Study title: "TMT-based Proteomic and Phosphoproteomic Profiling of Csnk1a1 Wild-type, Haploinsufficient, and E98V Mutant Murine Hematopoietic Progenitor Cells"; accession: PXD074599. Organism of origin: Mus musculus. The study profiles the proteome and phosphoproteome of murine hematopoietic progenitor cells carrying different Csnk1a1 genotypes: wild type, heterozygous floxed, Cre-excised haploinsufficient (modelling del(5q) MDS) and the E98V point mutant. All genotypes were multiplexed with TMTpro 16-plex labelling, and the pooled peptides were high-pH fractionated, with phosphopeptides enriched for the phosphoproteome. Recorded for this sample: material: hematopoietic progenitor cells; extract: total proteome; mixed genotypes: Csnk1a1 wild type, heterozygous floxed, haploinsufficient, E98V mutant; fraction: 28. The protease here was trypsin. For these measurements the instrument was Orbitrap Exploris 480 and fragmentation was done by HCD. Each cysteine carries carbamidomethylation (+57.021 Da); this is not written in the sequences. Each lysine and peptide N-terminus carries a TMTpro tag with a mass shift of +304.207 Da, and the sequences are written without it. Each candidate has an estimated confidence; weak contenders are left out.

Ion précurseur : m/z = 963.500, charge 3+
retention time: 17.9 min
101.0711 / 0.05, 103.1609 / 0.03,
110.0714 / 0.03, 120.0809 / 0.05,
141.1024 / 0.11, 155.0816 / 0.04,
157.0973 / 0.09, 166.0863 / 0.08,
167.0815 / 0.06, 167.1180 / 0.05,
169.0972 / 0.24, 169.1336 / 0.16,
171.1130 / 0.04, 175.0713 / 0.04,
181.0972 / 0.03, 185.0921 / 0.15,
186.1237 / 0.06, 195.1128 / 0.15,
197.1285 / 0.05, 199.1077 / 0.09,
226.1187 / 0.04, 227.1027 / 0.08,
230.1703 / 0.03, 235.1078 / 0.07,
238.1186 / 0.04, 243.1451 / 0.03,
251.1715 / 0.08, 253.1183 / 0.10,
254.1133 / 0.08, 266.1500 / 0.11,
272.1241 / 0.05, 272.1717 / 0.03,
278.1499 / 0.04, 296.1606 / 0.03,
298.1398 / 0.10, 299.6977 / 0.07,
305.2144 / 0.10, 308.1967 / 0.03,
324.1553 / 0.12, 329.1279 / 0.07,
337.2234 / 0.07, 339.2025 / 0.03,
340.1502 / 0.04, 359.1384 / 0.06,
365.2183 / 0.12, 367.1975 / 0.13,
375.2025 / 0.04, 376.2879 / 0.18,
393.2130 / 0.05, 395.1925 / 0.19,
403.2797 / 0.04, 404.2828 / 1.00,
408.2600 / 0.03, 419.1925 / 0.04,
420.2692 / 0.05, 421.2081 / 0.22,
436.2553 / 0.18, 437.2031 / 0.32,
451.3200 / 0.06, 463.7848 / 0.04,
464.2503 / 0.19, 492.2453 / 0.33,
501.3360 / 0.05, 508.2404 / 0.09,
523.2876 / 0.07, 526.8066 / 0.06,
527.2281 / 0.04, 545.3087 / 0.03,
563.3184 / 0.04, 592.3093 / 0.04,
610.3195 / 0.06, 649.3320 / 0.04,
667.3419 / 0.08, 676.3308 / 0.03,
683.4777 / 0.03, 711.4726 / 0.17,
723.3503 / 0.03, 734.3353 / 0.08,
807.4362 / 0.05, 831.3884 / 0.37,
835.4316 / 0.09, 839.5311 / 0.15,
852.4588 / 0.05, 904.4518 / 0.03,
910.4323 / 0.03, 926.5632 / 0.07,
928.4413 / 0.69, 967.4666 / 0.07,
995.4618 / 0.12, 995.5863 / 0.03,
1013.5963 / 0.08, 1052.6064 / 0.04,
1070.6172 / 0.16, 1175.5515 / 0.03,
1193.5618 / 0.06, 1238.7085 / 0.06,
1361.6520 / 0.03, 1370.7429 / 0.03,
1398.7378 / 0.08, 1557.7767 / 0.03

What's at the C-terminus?
The residue is phenylalanine (F).

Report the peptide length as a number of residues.
It has 26 residues.

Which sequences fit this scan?
- VPPLQSSGPACPTPAPVPPPEAPSSF | very high, 99%

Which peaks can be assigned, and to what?
| m/z | ion |
|---|---|
| 101.0711 | imm Q |
| 120.0809 | imm F |
| 141.1024 | internal-PA-28 |
| 155.0816 | internal-GP |
| 157.0973 | internal-PS-28 |
| 166.0863 | y1 |
| 167.0815 | internal-PS-18 |
| 167.1180 | internal-PP-28 |
| 169.0972 | internal-PA |
| 169.1336 | internal-PV-28 |
| 171.1130 | internal-PT-28 |
| 175.0713 | internal-SS |
| 181.0972 | internal-PT-18 |
| 185.0921 | internal-PS |
| 195.1128 | internal-PP |
| 197.1285 | internal-PV |
| 199.1077 | internal-PT |
| 226.1187 | internal-GPA |
| 227.1027 | internal-PE |
| 235.1078 | y2-18 |
| 253.1183 | y2 |
| 254.1133 | internal-PSS-18 |
| 266.1500 | internal-PAP |
| 272.1241 | internal-PSS |
| 278.1499 | internal-PTP-18 |
| 296.1606 | internal-PTP |
| 298.1398 | internal-PEA |
| 305.2144 | whole tag |
| 308.1967 | internal-PPL |
| 324.1553 | internal-PPE |
| 329.1279 | internal-PAC |
| 339.2025 | internal-PLQ |
| 340.1502 | y3 |
| 359.1384 | internal-CPT |
| 365.2183 | internal-PAPV |
| 367.1975 | internal-PTPA |
| 376.2879 | a1 |
| 395.1925 | internal-PPEA |
| 404.2828 | b1 |
| 419.1925 | y4-18 |
| 421.2081 | internal-PPPE |
| 436.2553 | internal-PPLQ |
| 437.2031 | y4 |
| 464.2503 | internal-PTPAP |
| 492.2453 | internal-PPPEA |
| 501.3360 | b2 |
| 508.2404 | y5 |
| 523.2876 | internal-PPLQS |
| 527.2281 | internal-PACPT |
| 563.3184 | internal-PTPAPV |
| 610.3195 | internal-PPLQSS |
| 683.4777 | a4 |
| 711.4726 | b4 |
| 734.3353 | y7 |
| 831.3884 | y8 |
| 839.5311 | b5 |
| 910.4323 | y9-18 |
| 926.5632 | b6 |
| 928.4413 | y9 |
| 995.5863 | b7-18 |
| 1013.5963 | b7 |
| 1052.6064 | b8-18 |
| 1070.6172 | b8 |
| 1238.7085 | b10 |
| 1370.7429 | a11 |
| 1398.7378 | b11 |